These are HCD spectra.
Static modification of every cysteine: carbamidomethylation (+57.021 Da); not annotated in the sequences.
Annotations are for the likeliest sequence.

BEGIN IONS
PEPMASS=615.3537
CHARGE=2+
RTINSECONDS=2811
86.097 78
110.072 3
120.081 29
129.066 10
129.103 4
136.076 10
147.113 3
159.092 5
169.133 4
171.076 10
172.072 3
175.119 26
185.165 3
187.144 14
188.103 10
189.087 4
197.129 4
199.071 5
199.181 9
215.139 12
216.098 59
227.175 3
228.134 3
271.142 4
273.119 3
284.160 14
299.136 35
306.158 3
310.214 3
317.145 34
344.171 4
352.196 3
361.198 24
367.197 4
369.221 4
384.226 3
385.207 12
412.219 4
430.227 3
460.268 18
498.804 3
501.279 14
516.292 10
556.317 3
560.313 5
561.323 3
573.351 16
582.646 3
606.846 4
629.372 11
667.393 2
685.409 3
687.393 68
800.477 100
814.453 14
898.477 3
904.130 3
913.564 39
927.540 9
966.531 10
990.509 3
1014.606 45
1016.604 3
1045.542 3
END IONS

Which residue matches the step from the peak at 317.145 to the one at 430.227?
The separation is 113.082, consistent with leucine or isoleucine (L/I) at residue mass 113.084.

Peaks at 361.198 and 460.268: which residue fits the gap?
The residue mass of valine (V) is 99.068, which matches the gap of 99.070.

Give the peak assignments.
175.119 is y1 +R, 361.198 is y2 +W, 460.268 is y3 +V, 573.351 is y4 +L, 687.393 is y5 +N, 800.477 is y6 +L, 913.564 is y7 +L, 1014.606 is y8 +T, 216.098 is b2 +TN, 317.145 is b3 +T, 430.227 is b4 +L, 344.171 is y2-NH3, 498.804 is y8-H2O^2+, 199.071 is b2-NH3, 299.136 is b3-H2O, 412.219 is b4-H2O, 188.103 is a2, 606.846 is prec-NH3^2+, 187.144 is internal TL-CO, 197.129 is internal TL-H2O, 199.181 is internal LL-CO, 215.139 is internal TL, 227.175 is internal LL, 228.134 is internal LN, 86.097 is imm. L/I, 159.092 is imm. W

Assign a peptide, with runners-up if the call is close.
TNTLLNLVWR
ID confidence: firm, 99%
Also possible: none close
Another precursor seems to contribute: SVRPGVAIADFVIFPPR/3 at m/z 614.35, with 369.221 is y3, 516.292 is y4, 629.372 is y5, 667.393 is b7, 966.531 is b10